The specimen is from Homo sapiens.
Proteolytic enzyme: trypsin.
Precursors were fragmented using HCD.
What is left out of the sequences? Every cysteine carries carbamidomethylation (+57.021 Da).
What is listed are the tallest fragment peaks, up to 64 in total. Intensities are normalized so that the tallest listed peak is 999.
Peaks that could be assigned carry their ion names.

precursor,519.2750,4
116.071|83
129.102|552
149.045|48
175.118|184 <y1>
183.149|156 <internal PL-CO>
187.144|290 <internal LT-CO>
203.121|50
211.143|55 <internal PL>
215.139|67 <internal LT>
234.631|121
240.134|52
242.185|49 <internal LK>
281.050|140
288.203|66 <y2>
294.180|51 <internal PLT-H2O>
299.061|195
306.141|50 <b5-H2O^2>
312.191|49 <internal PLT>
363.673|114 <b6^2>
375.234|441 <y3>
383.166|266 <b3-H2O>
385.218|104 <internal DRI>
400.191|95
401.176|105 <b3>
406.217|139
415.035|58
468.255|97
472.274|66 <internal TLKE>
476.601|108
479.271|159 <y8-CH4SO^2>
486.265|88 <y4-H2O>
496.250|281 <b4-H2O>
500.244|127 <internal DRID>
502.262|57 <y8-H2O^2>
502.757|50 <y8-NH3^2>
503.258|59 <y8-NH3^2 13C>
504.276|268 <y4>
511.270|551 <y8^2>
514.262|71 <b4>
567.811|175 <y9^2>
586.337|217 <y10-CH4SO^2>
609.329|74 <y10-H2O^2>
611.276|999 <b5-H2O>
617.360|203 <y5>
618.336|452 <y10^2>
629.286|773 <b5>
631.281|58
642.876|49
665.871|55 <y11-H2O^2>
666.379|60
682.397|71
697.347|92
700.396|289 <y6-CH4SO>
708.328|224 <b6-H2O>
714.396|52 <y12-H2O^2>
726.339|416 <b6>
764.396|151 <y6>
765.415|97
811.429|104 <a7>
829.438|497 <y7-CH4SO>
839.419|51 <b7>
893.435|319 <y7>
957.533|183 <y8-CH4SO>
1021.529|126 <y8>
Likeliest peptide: EDRIDPLTLKEM(+15.99)LESIR
Confidence: very high, 99%
Modified residues: oxidation on M12
Molecular formula: C88H152N24O31S
Theoretical neutral mass: 2073.0776 Da
Error: -3.2 ppm
Explained intensity: 81%
Cleavages seen: 14 of 16
Source protein: BBSome complex member BBS1 (BBS1, Q8NFJ9)
Taxon: Homo sapiens
Order not shown by the fragments: E1-R3